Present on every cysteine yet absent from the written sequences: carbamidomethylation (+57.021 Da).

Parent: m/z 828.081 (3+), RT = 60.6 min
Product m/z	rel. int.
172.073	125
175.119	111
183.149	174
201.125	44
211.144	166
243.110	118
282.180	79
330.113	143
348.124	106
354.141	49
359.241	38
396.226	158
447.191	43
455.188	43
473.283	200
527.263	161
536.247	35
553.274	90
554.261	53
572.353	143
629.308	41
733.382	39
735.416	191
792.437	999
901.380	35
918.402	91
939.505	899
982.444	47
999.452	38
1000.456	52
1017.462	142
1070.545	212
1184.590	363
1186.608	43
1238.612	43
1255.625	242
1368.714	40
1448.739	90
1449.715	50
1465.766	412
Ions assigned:
175.119,y1
359.241,y3
473.283,y4
572.353,y5
735.416,y6
792.437,y7
939.505,y8
1070.545,y9
1184.590,y10
1255.625,y11
1368.714,y12
1465.766,y13
733.382,y13^2
172.073,b2
243.110,b3
918.402,b9
1017.462,b10
527.263,y9-NH3^2
1238.612,y11-NH3
1448.739,y13-NH3
354.141,b4-NH3
455.188,b5-NH3
553.274,b6-H2O
554.261,b6-NH3
901.380,b9-NH3
999.452,b10-H2O
183.149,int PL-CO
201.125,int TV
211.144,int PL
282.180,int PLA
330.113,int EAM[Oxidation]-H2O
348.124,int EAM[Oxidation]
396.226,int PLAN
447.191,int VEAM[Oxidation]
Top hit: GNAQTVEAM[Oxidation]VPLANMFGYVNALR, probability 0.99
Modified residues: oxidation on M9 | Elemental formula: C108H172N30O33S2 | Calculated mass: 2481.2145 Da | Share of listed intensity explained: 96% | Bonds covered: 15 of 22 | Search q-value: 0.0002

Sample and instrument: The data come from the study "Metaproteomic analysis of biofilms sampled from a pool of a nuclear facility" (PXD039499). Conditions of this sample: organism: biofilm bacterial community (Sphingomonas, Caulobacter, Acidovorax); material: biofilm scraped from pool wall; setting: storage pool for radioactive materials in a nuclear facility. The protease here was trypsin. MS instrument: Q Exactive HF.